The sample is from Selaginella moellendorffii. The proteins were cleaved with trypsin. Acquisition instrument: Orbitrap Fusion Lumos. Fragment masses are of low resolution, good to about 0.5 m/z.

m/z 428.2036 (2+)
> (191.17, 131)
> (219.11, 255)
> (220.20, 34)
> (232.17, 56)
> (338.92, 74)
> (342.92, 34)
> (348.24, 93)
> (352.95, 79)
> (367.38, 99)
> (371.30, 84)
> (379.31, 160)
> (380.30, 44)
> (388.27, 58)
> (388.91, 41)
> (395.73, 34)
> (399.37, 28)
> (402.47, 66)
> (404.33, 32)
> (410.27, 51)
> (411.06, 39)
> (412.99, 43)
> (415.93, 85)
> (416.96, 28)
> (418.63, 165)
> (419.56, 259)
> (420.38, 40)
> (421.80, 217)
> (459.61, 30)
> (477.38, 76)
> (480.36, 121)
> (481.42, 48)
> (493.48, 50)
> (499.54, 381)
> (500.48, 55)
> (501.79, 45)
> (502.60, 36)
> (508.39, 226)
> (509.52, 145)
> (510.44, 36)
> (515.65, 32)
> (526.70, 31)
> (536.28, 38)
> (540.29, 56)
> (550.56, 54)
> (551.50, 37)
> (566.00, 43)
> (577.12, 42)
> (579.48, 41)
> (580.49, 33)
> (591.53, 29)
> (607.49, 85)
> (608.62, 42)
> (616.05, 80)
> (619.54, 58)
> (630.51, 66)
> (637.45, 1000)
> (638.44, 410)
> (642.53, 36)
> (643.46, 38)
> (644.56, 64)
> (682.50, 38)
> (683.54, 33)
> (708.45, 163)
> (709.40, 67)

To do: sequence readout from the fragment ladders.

The neutral mass of the precursor (m/z 428.2036, 2+) is 854.393 Da.

y series read C-terminus first; origin at water plus a proton (19.018):
y2 232.17: +213.15 = a gap (could be G + R, or N + V, in either order)
y3 379.31: +147.14 = F
y4 508.39: +129.08 = E
y5 637.45: +129.06 = E
y6 708.45: +71.00 = A
How far from the last y ion to MH+? 146.95 = F

b fragments, read from the N-terminus, starting with one proton (1.007):
b2 219.11: +218.10 = a gap (could be A + F, or A + M(+15.99), or C + D, or M + S, in either order)
b3 348.24: +129.13 = E
b4 477.38: +129.14 = E
From the last b ion to the whole peptide (MH+, less water): 360.01 = an unresolved gap

Together the steps give FAEEF(213.15 Da), with each open stretch written as its mass.

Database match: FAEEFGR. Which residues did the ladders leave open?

213.15: GR, 213.123 by calculation
The peptide's calculated mass is 854.392 Da.

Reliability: 0.99
Assigned peaks: y5 (637.45), y5 M+1 (638.44), precursor-H2O++ (419.56), b2 (219.11), y4 (508.39), y6 (708.45), y3 (379.31), a2 (191.17), b3 (348.24), b4 (477.38), y6 M+1 (709.40), y2 (232.17), y3 M+1 (380.30)